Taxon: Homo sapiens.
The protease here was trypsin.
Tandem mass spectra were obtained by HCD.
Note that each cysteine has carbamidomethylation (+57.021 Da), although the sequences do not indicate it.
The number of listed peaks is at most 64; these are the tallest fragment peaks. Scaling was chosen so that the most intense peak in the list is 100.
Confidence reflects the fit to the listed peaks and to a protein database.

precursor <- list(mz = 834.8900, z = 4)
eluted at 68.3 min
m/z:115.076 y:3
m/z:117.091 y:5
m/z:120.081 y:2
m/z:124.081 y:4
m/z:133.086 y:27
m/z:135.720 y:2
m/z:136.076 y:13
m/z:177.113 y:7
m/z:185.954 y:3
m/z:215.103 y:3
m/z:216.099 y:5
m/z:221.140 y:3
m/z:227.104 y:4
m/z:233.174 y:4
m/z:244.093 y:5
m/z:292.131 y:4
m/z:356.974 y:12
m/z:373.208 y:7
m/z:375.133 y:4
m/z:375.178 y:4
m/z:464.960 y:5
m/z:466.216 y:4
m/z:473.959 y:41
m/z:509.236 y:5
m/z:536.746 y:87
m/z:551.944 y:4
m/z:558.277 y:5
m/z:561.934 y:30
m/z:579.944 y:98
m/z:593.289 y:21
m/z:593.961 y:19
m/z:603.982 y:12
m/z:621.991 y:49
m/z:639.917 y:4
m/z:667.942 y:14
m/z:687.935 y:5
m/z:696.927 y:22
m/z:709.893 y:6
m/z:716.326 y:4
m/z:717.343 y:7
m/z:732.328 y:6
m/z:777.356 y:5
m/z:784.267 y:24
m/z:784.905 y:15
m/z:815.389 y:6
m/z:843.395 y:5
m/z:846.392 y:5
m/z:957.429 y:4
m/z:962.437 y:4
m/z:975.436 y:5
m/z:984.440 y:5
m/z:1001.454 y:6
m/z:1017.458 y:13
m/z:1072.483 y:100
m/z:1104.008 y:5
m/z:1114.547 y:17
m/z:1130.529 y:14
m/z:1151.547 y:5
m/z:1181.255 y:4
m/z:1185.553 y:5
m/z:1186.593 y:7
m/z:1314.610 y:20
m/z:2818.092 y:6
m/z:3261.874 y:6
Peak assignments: y3 +PEK 373.208, y6 +ENT 717.343, y7 +E 846.392, y8 +E 975.436, y9 +P 1072.483, y9++ 536.746, y10 +L 1185.553, y10++ 593.289, y11 +E 1314.610, y15++ 843.395, b2 +NE 244.093, b3 +M 375.133, b6 +LDI 716.326, b7 +V 815.389, b9 +DA 1001.454, b10 +I 1114.547, y8-H2O 957.429, b9-NH3 984.440, a2 216.099, imm Y 136.076
First choice: NEMLDIVDAIYQM[+15.9949]VGNTVELPEEENTPEK
ID confidence: 85%
Competing matches: something unlisted, probability 15%
Chemical formula: C142H226N34O54S2; Precursor mass error: -3.5 ppm; Explained intensity: 39%; Cleavages seen: 14 of 28; Source protein: Neuronal calcium sensor 1 (NCS1, P62166); Residues: 119-147; Residues the ladder does not order: N1-E2, L4-I6, D8-A9, Y11-V14, G15-V18, E24-T26, P27-K29